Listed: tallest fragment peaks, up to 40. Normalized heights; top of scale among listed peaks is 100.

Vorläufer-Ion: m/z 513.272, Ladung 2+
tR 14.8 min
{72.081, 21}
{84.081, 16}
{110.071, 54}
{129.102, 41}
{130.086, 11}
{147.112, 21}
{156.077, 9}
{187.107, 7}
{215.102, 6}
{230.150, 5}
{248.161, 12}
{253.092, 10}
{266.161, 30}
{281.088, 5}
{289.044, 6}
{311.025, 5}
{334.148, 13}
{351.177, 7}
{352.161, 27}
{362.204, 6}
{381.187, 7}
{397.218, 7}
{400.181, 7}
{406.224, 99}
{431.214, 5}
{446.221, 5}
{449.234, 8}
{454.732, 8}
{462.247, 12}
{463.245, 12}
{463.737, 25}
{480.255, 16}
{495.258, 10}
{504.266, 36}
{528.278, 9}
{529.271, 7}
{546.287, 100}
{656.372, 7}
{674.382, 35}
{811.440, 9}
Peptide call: VN[Deamidated]HKPSNTK [0.99]
Monoisotopic mass: 1024.5302 Da | Intensity explained: 91% | Bond coverage: 8 of 8 | Observed mass: 1024.529 Da | Residues whose order the peaks leave open: none
Peak assignments:
  147.112 y1+ +K
  248.161 y2+ +T
  362.204 y3+ +N
  449.234 y4+ +S
  546.287 y5+ +P
  674.382 y6+ +K
  811.440 y7+ +H
  406.224 y7++
  463.737 y8++ +N[Deamidated]
  215.102 b2+ +VN[Deamidated]
  352.161 b3+ +H
  480.255 b4+ +K
  129.102 y1-H2O+
  130.086 y1-NH3+
  230.150 y2-H2O+
  528.278 y5-H2O+
  656.372 y6-H2O+
  397.218 y7-H2O++
  454.732 y8-H2O++
  334.148 b3-H2O+
  462.247 b4-H2O+
  431.214 b8-H2O++
  187.107 a2+
  504.266 p-H2O++
  253.092 int. N[Deamidated]H
  266.161 int. HK
  381.187 int. N[Deamidated]HK
  400.181 int. PSNT
  72.081 imm V
  84.081 imm K-NH3
  110.071 imm H

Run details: The material is from Homo sapiens. Serum autoantibodies from pemphigus patients were affinity-purified on the autoantigen desmoglein, and the bound and unbound antibody fractions were sequenced by mass spectrometry. The aim was to define the clonal diversity and variable gene usage of the serum autoantibody response and compare it with genetic (phage display) data. Some patients were sampled repeatedly over years to follow clonal dynamics. Experimental condition: material: serum antibodies; clinical group: pemphigus; extract: desmoglein affinity-purified (bound) fraction; method: LC-MS/MS, Q Exactive Plus. The data were collected using HCD fragmentation.